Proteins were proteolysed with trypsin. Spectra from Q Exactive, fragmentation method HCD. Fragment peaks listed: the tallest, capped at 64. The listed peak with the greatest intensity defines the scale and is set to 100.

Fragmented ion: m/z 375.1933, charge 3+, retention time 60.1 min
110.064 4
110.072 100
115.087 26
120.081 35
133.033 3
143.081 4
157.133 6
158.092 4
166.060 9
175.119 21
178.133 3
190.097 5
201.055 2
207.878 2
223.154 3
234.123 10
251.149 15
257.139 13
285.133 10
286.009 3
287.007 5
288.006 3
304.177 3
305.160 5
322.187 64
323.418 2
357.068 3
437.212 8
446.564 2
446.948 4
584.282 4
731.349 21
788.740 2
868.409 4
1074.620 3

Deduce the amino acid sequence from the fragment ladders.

With a charge of 3+, the precursor at m/z 375.1933 amounts to 1122.558 Da as a neutral molecule.

y series, C-terminal end first, starting from the mass of water plus a proton (19.018):
y1 175.119: +156.101 = R
y2 322.187: +147.068 = F
y3 437.212: +115.025 = a mass that would fit D
y4 584.282: +147.070 = F
y5 731.349: +147.067 = F
y6 868.409: +137.060 = H
MH+ - last y ion: 255.16 = perhaps R + V (order unknown)

From these steps alone: [255.16 Da]HFF[115.025 Da]FR.

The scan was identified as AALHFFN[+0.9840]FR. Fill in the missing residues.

Gap 255.16 -> AAL (255.158)
Gap 115.025 -> N[+0.9840] (115.027)
Whole peptide: calculated 1122.561 Da, measured 1122.558.

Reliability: 99%
Assigned peaks: 110.072 [imm. H], 115.087 [a2], 120.081 [imm. F], 143.081 [b2], 158.092 [y1-NH3], 175.119 [y1], 223.154 [internal LH-CO], 251.149 [internal LH], 257.139 [internal HF-CO], 285.133 [internal HF], 304.177 [y2-H2O], 305.160 [y2-NH3], 322.187 [y2], 437.212 [y3], 584.282 [y4], 731.349 [y5], 868.409 [y6]